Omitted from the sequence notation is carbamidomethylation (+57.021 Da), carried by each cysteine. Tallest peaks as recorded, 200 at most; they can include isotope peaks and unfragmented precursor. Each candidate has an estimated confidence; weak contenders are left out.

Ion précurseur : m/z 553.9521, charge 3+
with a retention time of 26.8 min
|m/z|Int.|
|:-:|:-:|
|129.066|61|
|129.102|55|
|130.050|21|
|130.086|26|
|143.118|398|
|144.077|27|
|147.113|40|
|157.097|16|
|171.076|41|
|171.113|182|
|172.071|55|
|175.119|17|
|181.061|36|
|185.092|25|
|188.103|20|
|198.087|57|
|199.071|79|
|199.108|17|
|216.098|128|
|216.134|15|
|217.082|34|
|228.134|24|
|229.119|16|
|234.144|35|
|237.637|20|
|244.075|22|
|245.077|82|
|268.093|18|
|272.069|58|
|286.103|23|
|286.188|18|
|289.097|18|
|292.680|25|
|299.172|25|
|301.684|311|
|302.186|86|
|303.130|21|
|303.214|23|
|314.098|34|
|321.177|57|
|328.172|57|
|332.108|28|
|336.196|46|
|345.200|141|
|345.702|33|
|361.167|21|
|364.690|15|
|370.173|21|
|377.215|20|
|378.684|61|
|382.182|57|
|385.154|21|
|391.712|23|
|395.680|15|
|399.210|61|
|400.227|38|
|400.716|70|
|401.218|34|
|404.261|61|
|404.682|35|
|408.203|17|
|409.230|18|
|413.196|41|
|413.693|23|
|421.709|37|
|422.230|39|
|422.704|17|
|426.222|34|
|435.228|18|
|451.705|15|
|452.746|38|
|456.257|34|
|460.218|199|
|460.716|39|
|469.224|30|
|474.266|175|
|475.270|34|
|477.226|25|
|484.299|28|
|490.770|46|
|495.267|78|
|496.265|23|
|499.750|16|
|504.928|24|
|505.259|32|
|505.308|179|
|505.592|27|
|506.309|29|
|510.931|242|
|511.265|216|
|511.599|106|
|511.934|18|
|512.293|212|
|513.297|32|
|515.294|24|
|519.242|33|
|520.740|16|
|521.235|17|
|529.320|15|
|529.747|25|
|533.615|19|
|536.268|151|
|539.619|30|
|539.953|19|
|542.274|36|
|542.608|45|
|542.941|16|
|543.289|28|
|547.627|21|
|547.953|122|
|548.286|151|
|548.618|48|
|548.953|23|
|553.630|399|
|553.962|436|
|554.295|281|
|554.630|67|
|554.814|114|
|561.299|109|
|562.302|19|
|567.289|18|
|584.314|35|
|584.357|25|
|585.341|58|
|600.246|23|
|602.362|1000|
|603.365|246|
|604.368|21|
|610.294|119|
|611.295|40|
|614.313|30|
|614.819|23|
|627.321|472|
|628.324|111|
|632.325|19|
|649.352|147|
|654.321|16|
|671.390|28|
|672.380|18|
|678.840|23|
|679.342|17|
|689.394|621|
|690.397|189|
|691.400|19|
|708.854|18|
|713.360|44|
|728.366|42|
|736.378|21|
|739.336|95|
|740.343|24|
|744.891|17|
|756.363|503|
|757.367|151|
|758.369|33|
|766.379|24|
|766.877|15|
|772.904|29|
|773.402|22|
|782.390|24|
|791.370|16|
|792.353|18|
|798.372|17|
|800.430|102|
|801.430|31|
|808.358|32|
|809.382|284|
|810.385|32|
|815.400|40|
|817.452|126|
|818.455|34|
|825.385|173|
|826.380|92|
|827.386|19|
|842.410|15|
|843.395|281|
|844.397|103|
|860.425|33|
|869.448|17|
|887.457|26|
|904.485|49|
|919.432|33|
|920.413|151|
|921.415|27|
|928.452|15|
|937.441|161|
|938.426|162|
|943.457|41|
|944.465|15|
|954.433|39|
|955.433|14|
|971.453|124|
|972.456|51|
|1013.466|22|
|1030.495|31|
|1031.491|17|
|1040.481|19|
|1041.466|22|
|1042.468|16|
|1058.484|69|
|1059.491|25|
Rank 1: [Carbamyl]-QRALDESQSPTTRK 90%
Chemical formula: C66H114N24O26 | Calculated mass: 1658.8336 Da | Precursor error: +0.5 ppm | Bond coverage: 13 of 13 | From protein: Protein 4.1 homolog isoform X1 (LOC113494423, A0A7E5VJS5) | Taxon: Trichoplusia ni | Observed mass: 1658.834 Da
Assigned peaks: 129.102 is y1-H2O, 130.086 is y1-NH3, 144.077 is a1, 147.113 is y1, 157.097 is internal SP-CO, 171.113 is internal PT-CO, 172.071 is b1, 185.092 is internal SP, 188.103 is internal SQ-CO, 198.087 is internal SQ-H2O, 199.071 is internal ES-H2O, 199.108 is internal PT, 216.098 is internal SQ, 217.082 is internal ES, 229.119 is internal LD, 245.077 is internal DE, 286.188 is y2-NH3, 292.680 is y5-H2O^2, 301.684 is y5^2, 302.186 is y5^2 isotope, 303.130 is internal SQS, 303.214 is y2, 314.098 is internal DES-H2O, 328.172 is b2, 332.108 is internal DES, 336.196 is y6-H2O^2, 345.200 is y6^2, 345.702 is y6^2 isotope, 370.173 is b6-NH3^2, 378.684 is b6^2, 382.182 is b3-NH3, 399.210 is b3, 400.227 is y7-H2O^2, 400.716 is y7-NH3^2, 401.218 is y7-NH3^2 isotope, 404.261 is y3, 409.230 is y7^2, 413.196 is b7-H2O^2, 452.746 is y8^2, 456.257 is internal RALD, 477.226 is b8-H2O^2, 484.299 is a4, 495.267 is b4-NH3, 496.265 is b4-NH3 isotope, 505.308 is y4, 506.309 is y4 isotope, 512.293 is b4, 513.297 is b4 isotope, 520.740 is b9-H2O^2, 521.235 is b9-NH3^2, 529.747 is b9^2, 547.953 is p-H2O^3, 548.286 is p-H2O^3 isotope, 548.618 is p-H2O^3 2nd isotope, 548.953 is p-H2O^3 3rd isotope, 584.357 is y5-H2O, 602.362 is y5, 603.365 is y5 isotope, 604.368 is y5 2nd isotope, 610.294 is b5-NH3, 611.295 is b5-NH3 isotope, 627.321 is b5, 628.324 is b5 isotope, 689.394 is y6, 690.397 is y6 isotope, 691.400 is y6 2nd isotope, 728.366 is a6, 736.378 is y13-NH3^2, 739.336 is b6-NH3, 740.343 is b6-NH3 isotope, 744.891 is y13^2, 756.363 is b6, 757.367 is b6 isotope, 758.369 is b6 2nd isotope, 800.430 is y7-NH3, 801.430 is y7-NH3 isotope, 815.400 is a7, 817.452 is y7, 818.455 is y7 isotope, 825.385 is b7-H2O, 843.395 is b7, 844.397 is b7 isotope, 887.457 is y8-NH3, 904.485 is y8, 943.457 is a8, 944.465 is a8 isotope, 954.433 is b8-NH3, 955.433 is b8-NH3 isotope, 971.453 is b8, 972.456 is b8 isotope, 1030.495 is a9, 1031.491 is a9 isotope, 1040.481 is b9-H2O, 1041.466 is b9-NH3, 1042.468 is b9-NH3 isotope, 1058.484 is b9, 1059.491 is b9 isotope

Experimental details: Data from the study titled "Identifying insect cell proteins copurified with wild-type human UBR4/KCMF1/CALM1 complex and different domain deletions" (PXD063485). Taxon: Trichoplusia ni. Peptides were generated by digestion with trypsin. The instrument in this experiment was Orbitrap Exploris 480; ions were fragmented by HCD.